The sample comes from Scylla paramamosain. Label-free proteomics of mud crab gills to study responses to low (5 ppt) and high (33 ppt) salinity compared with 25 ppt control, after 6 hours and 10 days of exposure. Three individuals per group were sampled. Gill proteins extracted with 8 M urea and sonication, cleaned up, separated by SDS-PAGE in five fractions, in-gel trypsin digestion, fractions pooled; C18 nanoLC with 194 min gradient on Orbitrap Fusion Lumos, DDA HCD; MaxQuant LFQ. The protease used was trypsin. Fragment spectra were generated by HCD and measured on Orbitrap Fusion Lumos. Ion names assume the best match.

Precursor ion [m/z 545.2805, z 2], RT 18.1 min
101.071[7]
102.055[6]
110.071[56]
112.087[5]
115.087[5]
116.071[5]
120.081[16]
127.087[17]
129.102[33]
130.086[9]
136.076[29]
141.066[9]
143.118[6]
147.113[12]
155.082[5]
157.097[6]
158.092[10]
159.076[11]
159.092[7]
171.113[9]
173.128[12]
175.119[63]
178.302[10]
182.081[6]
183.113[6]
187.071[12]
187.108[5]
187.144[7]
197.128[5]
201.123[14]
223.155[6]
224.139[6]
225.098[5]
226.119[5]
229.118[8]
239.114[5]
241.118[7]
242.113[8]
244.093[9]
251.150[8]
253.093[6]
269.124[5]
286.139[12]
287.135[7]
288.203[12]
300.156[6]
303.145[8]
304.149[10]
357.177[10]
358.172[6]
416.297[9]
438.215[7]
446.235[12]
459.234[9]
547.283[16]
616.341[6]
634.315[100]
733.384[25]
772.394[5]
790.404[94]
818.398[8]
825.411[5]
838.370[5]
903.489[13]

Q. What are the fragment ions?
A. 175.119 y1, 446.235 y4, 547.283 y5, 634.315 y6, 733.384 y7, 790.404 y8, 903.489 y9, 187.071 b2, 300.156 b3, 357.177 b4, 158.092 y1-NH3, 287.135 y2-NH3, 358.172 y3-NH3, 772.394 y8-H2O, 159.076 a2, 129.102 GV-CO internal, 143.118 LG-CO internal, 157.097 GV internal, 171.113 LG internal, 187.108 VS internal, 201.123 DL-CO internal, 229.118 DL internal, 286.139 DLG internal, 102.055 E immonium, 112.087 R-NH3 immonium

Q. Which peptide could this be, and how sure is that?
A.
1. ADLGVSTAAER [99%]